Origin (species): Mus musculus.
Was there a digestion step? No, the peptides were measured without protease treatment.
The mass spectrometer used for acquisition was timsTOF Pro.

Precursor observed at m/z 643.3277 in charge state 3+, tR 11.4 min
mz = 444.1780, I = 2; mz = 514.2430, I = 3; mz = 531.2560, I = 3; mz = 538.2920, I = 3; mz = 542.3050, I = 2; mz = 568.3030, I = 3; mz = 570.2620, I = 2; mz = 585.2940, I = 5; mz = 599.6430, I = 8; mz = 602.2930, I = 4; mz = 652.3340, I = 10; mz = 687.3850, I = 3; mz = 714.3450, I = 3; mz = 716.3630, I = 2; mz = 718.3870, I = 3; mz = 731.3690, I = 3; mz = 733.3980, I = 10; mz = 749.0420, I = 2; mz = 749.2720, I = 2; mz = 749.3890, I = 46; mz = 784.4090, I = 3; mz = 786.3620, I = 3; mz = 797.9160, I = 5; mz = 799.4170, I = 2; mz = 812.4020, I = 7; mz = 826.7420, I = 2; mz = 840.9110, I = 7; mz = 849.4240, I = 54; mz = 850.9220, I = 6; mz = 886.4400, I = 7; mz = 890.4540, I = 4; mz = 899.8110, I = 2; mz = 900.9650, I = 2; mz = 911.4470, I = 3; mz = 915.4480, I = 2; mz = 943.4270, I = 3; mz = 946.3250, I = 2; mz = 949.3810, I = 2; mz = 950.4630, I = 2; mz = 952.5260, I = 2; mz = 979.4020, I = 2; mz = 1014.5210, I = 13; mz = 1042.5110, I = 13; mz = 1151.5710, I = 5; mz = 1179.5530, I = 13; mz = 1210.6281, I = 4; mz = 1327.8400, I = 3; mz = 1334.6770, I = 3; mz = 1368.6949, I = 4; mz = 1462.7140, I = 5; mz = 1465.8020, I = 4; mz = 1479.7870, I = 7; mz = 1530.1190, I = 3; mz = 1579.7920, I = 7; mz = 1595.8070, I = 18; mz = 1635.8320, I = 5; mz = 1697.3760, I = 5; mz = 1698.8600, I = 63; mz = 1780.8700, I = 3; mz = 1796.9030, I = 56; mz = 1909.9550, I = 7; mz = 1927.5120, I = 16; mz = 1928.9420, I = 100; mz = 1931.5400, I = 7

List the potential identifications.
{"MVCEVRPQVHPNYRVT": "firm, 99%"}

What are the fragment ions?
1796.9030 = y15 | 849.4240 = y14 2+ | 749.3890 = y6 | 1042.5110 = b9 | 1179.5530 = b10 | 733.3980 = y12 2+ | 652.3340 = y5 | 599.6430 = y15 3+ | 886.4400 = y7 | 840.9110 = y14-NH3 2+ | 797.9160 = y13 2+ | 1151.5710 = a10 | 1210.6281 = y10 | 890.4540 = y15-NH3 2+ | 1465.8020 = y12 | 538.2920 = y4 | 943.4270 = b8 | 731.3690 = y6-H2O | 915.4480 = a8